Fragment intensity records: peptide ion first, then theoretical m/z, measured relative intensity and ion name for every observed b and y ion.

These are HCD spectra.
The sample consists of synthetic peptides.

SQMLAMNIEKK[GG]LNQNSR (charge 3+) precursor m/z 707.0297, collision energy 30
175.119 4 y1
216.098 71 b2
262.151 2 y2
347.138 22 b3
376.194 4 y3
460.222 5 b4
504.252 6 y4
531.260 2 b5
551.310 5 y8++
615.831 5 y9++
618.295 19 y5
672.373 12 y10++
729.395 18 y11++
731.379 17 y6
794.915 34 y12++
830.433 78 y13++
886.975 60 y14++
889.427 1 b8
929.469 2 b15++
952.496 100 y15++
973.517 15 y7
1101.612 9 y8
1230.655 10 y9
1343.739 3 y10
1457.782 2 y11

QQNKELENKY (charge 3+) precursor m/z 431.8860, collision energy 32
182.081 95 y1
257.124 7 b2
310.176 100 y2
333.676 11 y5++
371.167 7 b3
424.219 86 y3
462.245 9 y7++
519.267 11 y8++
553.262 70 y4
556.788 34 b9++
583.296 16 y9++
666.346 52 y5
795.388 16 y6

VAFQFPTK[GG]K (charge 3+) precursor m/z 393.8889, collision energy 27
147.113 3 y1
171.113 29 b2
294.179 25 y4++
318.181 12 b3
367.713 3 y5++
389.251 16 y2
446.240 15 b4
490.298 24 y3
540.795 2 y8++
587.351 100 y4
593.308 3 b5
734.420 55 y5
862.478 5 y6

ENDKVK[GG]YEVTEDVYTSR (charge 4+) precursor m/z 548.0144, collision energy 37
175.119 19 y1
244.093 4 b2
262.151 14 y2
263.635 6 y4++
359.120 2 b3
363.199 58 y3
487.215 2 b4
526.262 100 y4
535.258 5 y12+++
568.281 20 y13+++
586.283 7 b5
610.301 2 b9++
625.330 13 y5
740.357 12 y6
828.421 4 b6
869.400 4 y7
991.484 3 b7
1120.527 3 b8
1219.595 2 b9

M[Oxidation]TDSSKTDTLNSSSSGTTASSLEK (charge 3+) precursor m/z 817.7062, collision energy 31
147.113 23 y1
249.090 58 b2
276.155 23 y2
364.117 23 b3
389.239 19 y3
451.149 8 b4
476.271 38 y4
492.203 15 b9++
548.745 8 b10++
563.304 54 y5
605.766 19 b11++
634.341 46 y6
649.282 19 b12++
666.276 19 b6
735.388 50 y7
767.324 8 b7
785.384 8 y16++
836.436 42 y8
882.351 19 b8
893.457 100 y9
980.490 92 y10
983.399 31 b9
1067.521 96 y11
1096.483 27 b10
1102.014 8 y22++
1154.554 65 y12
1210.526 19 b11
1241.586 42 y13
1355.629 23 y14

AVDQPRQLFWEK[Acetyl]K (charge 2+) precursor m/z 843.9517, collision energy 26
147.113 15 y1
171.113 3 b2
286.140 5 b3
317.218 88 y2
446.261 20 y3
632.340 22 y4
637.356 5 y9++
701.385 100 y10++
758.899 20 y11++
770.899 6 b12++
779.409 8 y5
908.495 18 b8
1055.563 39 b9
1241.643 38 b10
1273.705 18 y9
1370.685 83 b11
1540.791 21 b12

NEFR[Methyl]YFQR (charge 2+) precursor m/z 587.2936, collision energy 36
175.119 68 y1
244.093 39 b2
303.178 11 y2
391.161 10 b3
392.217 3 y5++
450.246 27 y3
465.751 100 y6++
530.272 2 y7++
561.278 12 b4
613.309 76 y4
724.341 9 b5
871.410 17 b6
999.468 18 b7

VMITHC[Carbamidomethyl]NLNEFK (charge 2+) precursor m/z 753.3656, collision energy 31
147.113 38 y1
231.116 100 b2
294.181 65 y2
344.200 13 b3
423.224 10 y3
428.694 2 b7++
445.248 9 b4
485.236 1 b8++
531.245 56 y8++
537.267 20 y4
542.257 5 b9++
581.769 45 y9++
606.779 7 b10++
638.311 26 y10++
650.351 11 y5
703.831 22 y11++
742.337 10 b6
764.394 21 y6
856.380 15 b7
924.424 59 y7
969.464 16 b8
1061.483 43 y8
1083.507 13 b9
1162.531 47 y9
1212.550 21 b10
1275.615 19 y10
1359.618 5 b11
1406.656 2 y11

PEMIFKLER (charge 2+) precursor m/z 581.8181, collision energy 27
175.119 22 y1
227.103 96 b2
304.162 13 y2
346.708 2 y5++
358.143 69 b3
403.250 3 y6++
417.246 23 y3
468.770 70 y7++
471.227 31 b4
533.292 39 y8++
545.341 31 y4
618.296 9 b5
692.409 100 y5
746.391 4 b6
805.493 51 y6
859.475 3 b7
936.534 97 y7
988.517 8 b8
1065.576 32 y8

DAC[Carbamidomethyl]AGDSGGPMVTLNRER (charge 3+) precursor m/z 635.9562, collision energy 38
175.119 30 y1
187.071 21 b2
304.162 5 y2
347.102 23 b3
444.257 2 y7++
558.303 15 y9++
586.814 13 y10++
615.325 19 y11++
658.841 100 y12++
716.354 17 y13++
744.865 64 y14++
780.383 48 y15++
788.437 8 y6
860.399 11 y16++
887.506 2 y7
1115.599 2 y9

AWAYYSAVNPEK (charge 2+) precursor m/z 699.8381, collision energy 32
147.113 7 y1
258.124 100 b2
276.155 3 y2
329.161 43 b3
373.208 53 y3
487.251 34 y4
492.224 7 b4
586.320 10 y5
657.357 15 y6
744.389 38 y7
907.452 45 y8
1070.515 36 y9
1123.521 1 b10
1141.552 51 y10

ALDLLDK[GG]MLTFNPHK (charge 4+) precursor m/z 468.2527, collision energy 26
147.113 6 y1
185.128 39 b2
284.172 8 y2
300.155 27 b3
321.672 5 y5++
372.195 16 y6++
381.224 25 y3
410.553 4 y9+++
413.239 11 b4
428.737 15 y7++
442.248 1 b7++
448.896 10 y10+++
486.590 26 y11+++
494.258 14 y8++
495.267 17 y4
524.285 19 y12+++
526.324 5 b5
562.628 71 y13+++
600.322 23 y14+++
615.327 20 y9++
641.350 3 b6
642.336 30 y5
672.840 61 y10++
729.382 100 y11++
743.383 53 y6
745.390 4 b12++
785.924 12 y12++
843.438 10 y13++
856.468 17 y7
883.488 2 b7
987.508 9 y8
1014.529 2 b8

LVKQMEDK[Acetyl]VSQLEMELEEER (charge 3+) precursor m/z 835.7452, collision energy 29
175.119 17 y1
213.160 10 b2
304.162 17 y2
433.204 17 y3
469.313 4 b4
507.768 10 b8++
557.302 13 b9++
562.247 34 y4
600.354 4 b5
600.818 10 b10++
664.848 9 b11++
675.331 42 y5
721.390 11 b12++
729.396 12 b6
785.911 3 b13++
804.373 50 y6
844.423 9 b7
935.414 84 y7
1014.529 24 b8
1064.456 100 y8
1113.597 25 b9
1147.038 4 y18++
1177.541 59 y9
1200.629 9 b10
1305.599 12 y10
1328.688 9 b11
1392.631 35 y11

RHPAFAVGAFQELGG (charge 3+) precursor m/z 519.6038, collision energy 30
133.061 28 y2
231.632 4 b4++
246.145 13 y3
294.167 14 b2
305.166 11 b5++
340.685 20 b6++
390.219 12 b7++
418.730 77 b8++
454.248 100 b9++
462.257 9 b4
527.783 21 b10++
591.812 41 b11++
609.326 11 b5
656.333 61 b12++
680.363 24 b6
712.875 2 b13++
779.431 19 b7
836.453 12 b8
907.490 39 b9
1054.558 17 b10
1182.617 2 b11
1311.659 1 b12